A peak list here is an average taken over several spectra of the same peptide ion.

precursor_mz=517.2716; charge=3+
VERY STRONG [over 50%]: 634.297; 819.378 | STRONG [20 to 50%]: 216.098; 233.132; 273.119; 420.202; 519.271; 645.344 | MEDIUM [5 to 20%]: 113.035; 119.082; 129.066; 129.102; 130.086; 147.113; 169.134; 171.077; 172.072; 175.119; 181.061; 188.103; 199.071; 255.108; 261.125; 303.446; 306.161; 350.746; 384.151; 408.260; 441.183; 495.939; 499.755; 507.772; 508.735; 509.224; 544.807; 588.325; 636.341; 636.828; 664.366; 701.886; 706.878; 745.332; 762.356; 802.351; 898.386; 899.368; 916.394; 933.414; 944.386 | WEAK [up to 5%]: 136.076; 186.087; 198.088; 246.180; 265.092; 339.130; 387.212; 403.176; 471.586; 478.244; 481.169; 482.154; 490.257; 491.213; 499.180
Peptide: M(+15.99)INSSADDKRGIVK, very strong, 99%
PTMs: oxidation on M1 | Elemental formula: C63H112N20O23S | Share of listed intensity explained: 23% | Order taken from the database: S5-D7, K9-I12
Peaks accounted for:
645.344	y12^2
233.132	a2
495.939	p-64^3
350.746	y6^2
129.102	y1-18
588.325	y11^2
147.113	y1
636.828	y12-17^2
130.086	y1-17
636.341	y12-18^2
408.260	y7^2
261.125	b2
544.807	y10^2
701.886	y13^2
246.180	y2

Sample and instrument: The sample was sourced from Escherichia coli. Fragmentation | HCD.